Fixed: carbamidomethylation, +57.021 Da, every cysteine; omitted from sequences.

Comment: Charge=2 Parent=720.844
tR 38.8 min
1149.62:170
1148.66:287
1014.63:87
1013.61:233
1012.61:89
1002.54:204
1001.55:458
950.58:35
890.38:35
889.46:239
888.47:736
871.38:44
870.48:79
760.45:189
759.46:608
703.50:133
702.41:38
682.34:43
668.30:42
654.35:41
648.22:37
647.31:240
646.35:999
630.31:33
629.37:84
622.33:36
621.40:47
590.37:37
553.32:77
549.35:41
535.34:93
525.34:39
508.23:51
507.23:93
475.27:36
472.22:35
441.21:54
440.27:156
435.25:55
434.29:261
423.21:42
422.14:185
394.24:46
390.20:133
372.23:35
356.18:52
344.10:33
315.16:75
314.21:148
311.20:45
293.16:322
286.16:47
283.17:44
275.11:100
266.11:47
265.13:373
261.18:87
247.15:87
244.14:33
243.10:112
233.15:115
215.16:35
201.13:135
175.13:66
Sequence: EYFLELPDMQR
Confidence: very strong, 99%
Cleavages seen: 8 of 10 | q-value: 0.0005 | Measured neutral mass: 1439.673 Da | Stretches of unproven order: E1-Y2, M9-Q10
Assignments: 646.35 y5, 888.47 y7, 759.46 y6, 1001.55 y8, 265.13 a2, 293.16 b2, 1148.66 y9, 434.29 y3, 647.31 y5 iso1, 889.46 y7 iso1, 1002.54 y8 iso1, 760.45 y6 iso1, 422.14 b3-H2O, 1149.62 y9 iso1, 440.27 b3, 275.11 b2-H2O, 535.34 b4-H2O, 629.37 y5-NH3, 870.48 y7-H2O, 553.32 b4, 175.13 y1, 435.25 y3 iso1, 441.21 b3 iso1, 286.16 y2-NH3, 682.34 b5, 654.35 a5, 549.35 y4, 525.34 a4, 630.31 y5-NH3 iso1

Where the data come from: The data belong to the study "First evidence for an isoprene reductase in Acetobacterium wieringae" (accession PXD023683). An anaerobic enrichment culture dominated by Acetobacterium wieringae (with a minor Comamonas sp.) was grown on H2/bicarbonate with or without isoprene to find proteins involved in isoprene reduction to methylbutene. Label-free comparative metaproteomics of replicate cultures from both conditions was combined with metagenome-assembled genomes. Sample conditions: organism: enrichment culture (Acetobacterium wieringae and Comamonas sp.); material: cells; medium: H2/bicarbonate minimal medium; treatment: isoprene; time: 10 days. For digestion, trypsin was used. These are HCD spectra acquired on Orbitrap Fusion Lumos. Fragments were measured at unit resolution, so match them within 0.5 m/z.